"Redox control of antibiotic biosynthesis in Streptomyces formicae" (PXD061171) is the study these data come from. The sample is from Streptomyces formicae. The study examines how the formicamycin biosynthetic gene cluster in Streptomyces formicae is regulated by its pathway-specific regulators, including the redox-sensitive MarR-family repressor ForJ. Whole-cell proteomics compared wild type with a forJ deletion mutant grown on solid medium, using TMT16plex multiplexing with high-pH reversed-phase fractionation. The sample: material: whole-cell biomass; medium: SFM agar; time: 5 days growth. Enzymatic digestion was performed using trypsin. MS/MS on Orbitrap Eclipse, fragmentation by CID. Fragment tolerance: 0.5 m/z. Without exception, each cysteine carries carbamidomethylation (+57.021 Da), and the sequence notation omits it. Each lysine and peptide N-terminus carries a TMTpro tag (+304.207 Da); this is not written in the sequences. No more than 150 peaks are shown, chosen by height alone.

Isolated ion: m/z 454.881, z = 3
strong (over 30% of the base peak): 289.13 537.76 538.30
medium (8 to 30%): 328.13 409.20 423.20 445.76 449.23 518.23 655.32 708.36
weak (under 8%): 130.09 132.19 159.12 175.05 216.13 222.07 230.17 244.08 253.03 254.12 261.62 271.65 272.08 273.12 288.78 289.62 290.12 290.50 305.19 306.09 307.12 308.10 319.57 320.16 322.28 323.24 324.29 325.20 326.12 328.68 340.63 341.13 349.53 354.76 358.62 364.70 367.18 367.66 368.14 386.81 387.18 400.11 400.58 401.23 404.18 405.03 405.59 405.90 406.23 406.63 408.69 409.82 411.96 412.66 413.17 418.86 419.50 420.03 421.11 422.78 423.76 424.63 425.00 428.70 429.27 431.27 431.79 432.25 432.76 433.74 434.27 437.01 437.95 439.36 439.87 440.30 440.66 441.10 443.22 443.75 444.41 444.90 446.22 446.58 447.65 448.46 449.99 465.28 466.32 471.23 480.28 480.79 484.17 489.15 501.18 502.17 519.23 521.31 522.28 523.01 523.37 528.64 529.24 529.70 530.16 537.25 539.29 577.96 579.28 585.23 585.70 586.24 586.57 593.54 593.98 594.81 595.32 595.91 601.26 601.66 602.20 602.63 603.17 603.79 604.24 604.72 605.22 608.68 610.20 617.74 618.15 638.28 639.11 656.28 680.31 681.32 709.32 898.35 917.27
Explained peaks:
289.13 y2 +NR
404.18 y3 +D
518.23 y4 +N
655.32 y5 +H
328.13 y5^2
465.28 b1 +C
522.28 b2 +G
708.36 b3 +W
423.20 b4^2 +H
480.28 b5^2 +N
537.76 b6^2 +D
594.81 b7^2 +N
449.23 precursor-H2O^3
405.03 y3 13C
519.23 y4 13C
656.28 y5 13C
709.32 b3 13C
Sequence: CGWHNDNR 0.99
Theoretical neutral mass: 1361.6220 Da | Bond coverage: 7 of 7 | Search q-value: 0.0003 | Precursor neutral mass: 1361.621 Da | Residues whose order the peaks leave open: none